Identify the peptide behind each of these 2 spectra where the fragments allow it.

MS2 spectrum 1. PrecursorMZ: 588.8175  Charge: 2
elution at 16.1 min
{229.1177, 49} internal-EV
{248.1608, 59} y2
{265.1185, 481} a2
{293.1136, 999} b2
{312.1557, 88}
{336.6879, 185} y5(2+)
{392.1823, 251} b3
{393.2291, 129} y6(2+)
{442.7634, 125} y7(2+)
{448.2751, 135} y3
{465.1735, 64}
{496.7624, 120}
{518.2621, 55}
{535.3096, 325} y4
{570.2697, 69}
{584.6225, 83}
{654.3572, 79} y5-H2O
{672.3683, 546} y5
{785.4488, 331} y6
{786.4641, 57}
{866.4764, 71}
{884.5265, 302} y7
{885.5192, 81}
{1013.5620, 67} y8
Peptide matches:
- YEVIHSK(lac)TK [75%]
Neutral mass: 1175.620 Da

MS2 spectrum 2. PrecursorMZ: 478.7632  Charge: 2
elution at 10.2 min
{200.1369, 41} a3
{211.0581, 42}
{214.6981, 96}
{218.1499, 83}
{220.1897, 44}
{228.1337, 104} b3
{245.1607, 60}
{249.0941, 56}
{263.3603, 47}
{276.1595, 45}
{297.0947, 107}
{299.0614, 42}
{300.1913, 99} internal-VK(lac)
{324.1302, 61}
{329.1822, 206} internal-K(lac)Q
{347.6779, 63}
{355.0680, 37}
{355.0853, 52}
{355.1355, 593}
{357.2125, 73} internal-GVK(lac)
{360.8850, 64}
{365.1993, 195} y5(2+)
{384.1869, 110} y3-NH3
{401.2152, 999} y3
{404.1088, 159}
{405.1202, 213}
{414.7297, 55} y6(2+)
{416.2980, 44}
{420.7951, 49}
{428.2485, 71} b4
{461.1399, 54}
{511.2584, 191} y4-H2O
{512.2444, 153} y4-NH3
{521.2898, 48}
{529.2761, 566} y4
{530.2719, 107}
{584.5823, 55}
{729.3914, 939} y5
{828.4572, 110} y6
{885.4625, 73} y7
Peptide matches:
- AGVK(lac)QPER [75%]
Neutral mass: 955.512 Da

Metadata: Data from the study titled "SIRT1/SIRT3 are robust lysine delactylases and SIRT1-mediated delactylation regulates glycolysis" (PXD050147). The specimen is from Homo sapiens. The study asks whether the sirtuins SIRT1 and SIRT3 remove lysine lactylation (Kla) and which proteins they target. Proteins from wild-type, SIRT1 knockout and SIRT3 knockout HepG2 cells were digested, and lactylated or acetylated peptides were enriched with pan-specific antibodies and quantified. Digestion enzyme: trypsin. Which instrument and fragmentation? Q Exactive HF and HCD.